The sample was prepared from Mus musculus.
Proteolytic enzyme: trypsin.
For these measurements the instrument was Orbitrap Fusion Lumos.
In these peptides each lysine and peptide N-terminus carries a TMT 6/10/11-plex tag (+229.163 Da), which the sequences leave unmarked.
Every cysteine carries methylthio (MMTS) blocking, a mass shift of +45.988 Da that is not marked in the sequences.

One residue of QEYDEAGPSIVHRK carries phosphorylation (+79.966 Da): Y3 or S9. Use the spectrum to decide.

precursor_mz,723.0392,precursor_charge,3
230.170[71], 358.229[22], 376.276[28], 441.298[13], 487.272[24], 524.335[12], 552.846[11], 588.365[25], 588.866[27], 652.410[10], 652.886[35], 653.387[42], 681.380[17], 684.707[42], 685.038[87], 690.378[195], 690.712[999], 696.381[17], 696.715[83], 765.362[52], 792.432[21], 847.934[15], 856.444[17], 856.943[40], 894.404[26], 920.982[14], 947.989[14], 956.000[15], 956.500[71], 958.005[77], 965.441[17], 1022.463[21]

Ion evidence (b(4) at 765.362, b(5) at 894.404 and b(7) at 1022.463) fits S9, not Y3. The modification is located at S9, i.e. QEYDEAGPS[Phospho]IVHRK.

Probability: 99%
Peak labels: 376.276 y(1) | 441.298 y(5)++ | 358.229 b(1) | 487.272 b(2) | 765.362 b(4) | 894.404 b(5) | 965.441 b(6) | 1022.463 b(7) | 652.410 y(3)-NH3 | 524.335 y(7)-H3PO4++ | 552.846 y(8)-H3PO4++ | 588.365 y(9)-H3PO4++ | 652.886 y(10)-H3PO4++ | 690.378 precursor-H3PO4+++ | 230.170 cleaved tag | 588.866 y(9)-H3PO4++ M+1 | 653.387 y(10)-H3PO4++ M+1